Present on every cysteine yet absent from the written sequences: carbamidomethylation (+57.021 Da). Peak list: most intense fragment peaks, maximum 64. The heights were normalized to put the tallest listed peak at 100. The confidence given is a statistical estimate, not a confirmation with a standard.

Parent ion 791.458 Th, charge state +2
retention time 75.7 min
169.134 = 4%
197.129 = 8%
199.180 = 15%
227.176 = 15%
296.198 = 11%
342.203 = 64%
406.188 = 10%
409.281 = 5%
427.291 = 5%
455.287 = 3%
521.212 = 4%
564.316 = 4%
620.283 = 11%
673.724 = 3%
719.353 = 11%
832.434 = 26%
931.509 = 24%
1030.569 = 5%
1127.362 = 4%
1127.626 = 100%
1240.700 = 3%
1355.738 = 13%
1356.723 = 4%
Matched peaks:
y3 406.19
y4 521.21
y5 620.28
y6 719.35
y7 832.43
y8 931.51
y9 1030.57
y10 1127.63
y10²⁺ 564.32
y11 1240.70
y12 1355.74
b2 227.18
b3 342.20
b4 455.29
a2 199.18
a4 427.29
int. PV-CO 169.13
int. PV 197.13
int. PVV 296.20
int. LPVV 409.28
Putative IDs:
- LLDLPVVLVVDCAR (0.99)
Backbone bonds with an ion: 10 of 13; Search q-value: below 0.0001; Measured neutral mass: 1580.901 Da

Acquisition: The material is from Brucella abortus. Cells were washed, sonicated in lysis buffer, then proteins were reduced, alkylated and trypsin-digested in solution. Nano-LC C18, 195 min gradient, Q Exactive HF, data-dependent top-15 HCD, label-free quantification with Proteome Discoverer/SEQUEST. Digestion was done with trypsin.